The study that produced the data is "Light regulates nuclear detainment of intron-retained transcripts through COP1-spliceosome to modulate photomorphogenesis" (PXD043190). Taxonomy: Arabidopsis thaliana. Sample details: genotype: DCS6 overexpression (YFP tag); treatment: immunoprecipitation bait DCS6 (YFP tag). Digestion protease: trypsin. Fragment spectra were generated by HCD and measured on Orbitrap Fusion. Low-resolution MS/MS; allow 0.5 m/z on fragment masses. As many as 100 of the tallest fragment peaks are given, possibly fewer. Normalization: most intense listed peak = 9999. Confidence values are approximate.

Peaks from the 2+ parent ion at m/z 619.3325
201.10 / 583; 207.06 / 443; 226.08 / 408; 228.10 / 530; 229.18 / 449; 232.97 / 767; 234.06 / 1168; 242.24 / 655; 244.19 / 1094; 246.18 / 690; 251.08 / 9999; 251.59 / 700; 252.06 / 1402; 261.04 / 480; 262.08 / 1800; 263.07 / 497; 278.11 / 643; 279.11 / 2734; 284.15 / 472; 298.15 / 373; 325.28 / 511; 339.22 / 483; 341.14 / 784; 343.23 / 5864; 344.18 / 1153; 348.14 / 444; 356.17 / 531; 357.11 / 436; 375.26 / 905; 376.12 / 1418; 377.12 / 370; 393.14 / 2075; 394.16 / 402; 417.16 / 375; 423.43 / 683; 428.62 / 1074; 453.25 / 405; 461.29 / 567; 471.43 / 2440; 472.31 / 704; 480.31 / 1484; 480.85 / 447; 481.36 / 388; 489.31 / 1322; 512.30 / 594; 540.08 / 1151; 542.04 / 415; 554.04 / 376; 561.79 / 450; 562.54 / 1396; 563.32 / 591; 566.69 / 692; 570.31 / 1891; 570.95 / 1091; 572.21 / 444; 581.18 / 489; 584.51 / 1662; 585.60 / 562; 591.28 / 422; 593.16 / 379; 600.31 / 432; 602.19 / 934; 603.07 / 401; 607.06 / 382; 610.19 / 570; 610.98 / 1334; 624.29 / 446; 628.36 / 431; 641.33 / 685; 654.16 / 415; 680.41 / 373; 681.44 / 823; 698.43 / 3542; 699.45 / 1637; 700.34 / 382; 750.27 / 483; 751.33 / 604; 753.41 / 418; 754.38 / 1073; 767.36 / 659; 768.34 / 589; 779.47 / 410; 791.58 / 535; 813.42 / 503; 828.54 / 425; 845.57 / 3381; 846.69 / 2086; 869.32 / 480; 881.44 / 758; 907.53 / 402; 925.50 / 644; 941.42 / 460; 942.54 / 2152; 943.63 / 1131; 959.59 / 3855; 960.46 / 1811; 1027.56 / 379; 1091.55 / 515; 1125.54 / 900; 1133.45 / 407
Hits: {"DYNFNLKPVK": 0.99}
Chemical formula: C58H88N14O16; Error: +0.1 ppm; Intensity explained: 56%; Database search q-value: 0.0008; Order taken from the database: D1-Y2
Peak assignments:
- 246.18: y2
- 343.23: y3
- 471.43: y4
- 584.51: y5
- 698.43: y6
- 845.57: y7
- 959.59: y8
- 480.31: y8^2+
- 279.11: b2
- 393.14: b3
- 540.08: b4
- 767.36: b6
- 1091.55: b9
- 325.28: y3-H2O
- 681.44: y6-NH3
- 828.54: y7-NH3
- 942.54: y8-NH3
- 261.04: b2-H2O
- 375.26: b3-H2O
- 376.12: b3-NH3
- 750.27: b6-NH3
- 251.08: a2
- 512.30: a4
- 377.12: b3-NH3 13C
- 394.16: b3 13C
- 472.31: y4 13C
- 585.60: y5 13C
- 699.45: y6 13C
- 846.69: y7 13C
- 943.63: y8-NH3 13C
- 960.46: y8 13C